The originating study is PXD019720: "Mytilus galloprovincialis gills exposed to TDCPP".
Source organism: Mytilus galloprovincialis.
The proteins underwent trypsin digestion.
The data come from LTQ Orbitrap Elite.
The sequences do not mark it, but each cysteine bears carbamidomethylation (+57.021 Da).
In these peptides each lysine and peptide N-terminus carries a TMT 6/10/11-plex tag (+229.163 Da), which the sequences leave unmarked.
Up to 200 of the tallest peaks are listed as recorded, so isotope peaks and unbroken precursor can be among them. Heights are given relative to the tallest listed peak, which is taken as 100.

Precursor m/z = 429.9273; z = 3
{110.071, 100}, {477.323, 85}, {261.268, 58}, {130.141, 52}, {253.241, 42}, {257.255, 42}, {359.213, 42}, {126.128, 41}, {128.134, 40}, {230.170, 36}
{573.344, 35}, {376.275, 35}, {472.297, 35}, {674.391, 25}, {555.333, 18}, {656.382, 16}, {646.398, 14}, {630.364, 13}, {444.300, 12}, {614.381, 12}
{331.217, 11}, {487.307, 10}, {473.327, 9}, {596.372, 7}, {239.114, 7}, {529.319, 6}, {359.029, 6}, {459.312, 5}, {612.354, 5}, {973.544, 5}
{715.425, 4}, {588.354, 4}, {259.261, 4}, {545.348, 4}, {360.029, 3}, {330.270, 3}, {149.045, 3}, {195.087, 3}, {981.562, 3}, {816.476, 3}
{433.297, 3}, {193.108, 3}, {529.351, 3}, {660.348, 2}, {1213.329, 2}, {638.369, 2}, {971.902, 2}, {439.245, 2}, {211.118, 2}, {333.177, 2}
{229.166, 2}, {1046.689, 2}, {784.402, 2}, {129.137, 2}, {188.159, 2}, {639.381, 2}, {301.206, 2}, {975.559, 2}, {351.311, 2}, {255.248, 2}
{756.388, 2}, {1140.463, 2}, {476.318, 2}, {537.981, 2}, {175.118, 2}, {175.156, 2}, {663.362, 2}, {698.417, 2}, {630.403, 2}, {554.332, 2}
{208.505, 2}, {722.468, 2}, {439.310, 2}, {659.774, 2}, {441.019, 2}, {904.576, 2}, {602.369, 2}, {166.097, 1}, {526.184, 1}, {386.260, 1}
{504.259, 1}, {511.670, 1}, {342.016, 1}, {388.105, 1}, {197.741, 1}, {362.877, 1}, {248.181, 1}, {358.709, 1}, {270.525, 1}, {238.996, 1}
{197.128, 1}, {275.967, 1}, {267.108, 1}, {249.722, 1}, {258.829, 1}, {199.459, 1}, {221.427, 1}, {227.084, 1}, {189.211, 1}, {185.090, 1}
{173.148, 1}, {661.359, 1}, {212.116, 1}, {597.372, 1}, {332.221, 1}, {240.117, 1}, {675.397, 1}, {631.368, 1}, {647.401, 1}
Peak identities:
* 376.275 = y1 +K
* 477.323 = y2 +T
* 614.381 = y3 +H
* 715.425 = y4 +T
* 816.476 = y5 +T
* 359.213 = b1 +E
* 472.297 = b2 +I
* 573.344 = b3 +T
* 674.391 = b4 +T
* 459.312 = y2-18
* 596.372 = y3-18
* 555.333 = b3-18
* 656.382 = b4-18
* 331.217 = a1
* 444.300 = a2
* 545.348 = a3
* 646.398 = a4
* 211.118 = int TH-28
* 239.114 = int TH
* 110.071 = imm. H
* 230.170 = intact tag
* 126.128 = tag reporter
* 128.134 = tag reporter
* 129.137 = tag reporter
* 130.141 = tag reporter
* 240.117 = int TH M+1
* 332.221 = a1 M+1
* 597.372 = y3-18 M+1
* 647.401 = a4 M+1
* 675.397 = b4 M+1
Putative peptide: EITTHTK
Conf.: near certain, 99%
Modified residues: only the fixed ones | Theoretical neutral mass: 1286.7600 Da | Mass error: +0.1 ppm | Bond coverage: 6 of 6 | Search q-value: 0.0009 | Protein match: non-specific serine/threonine protein kinase (MGAL_10B001081, A0A8B6HD03) | Protein positions: 172-178 | Order taken from the database: none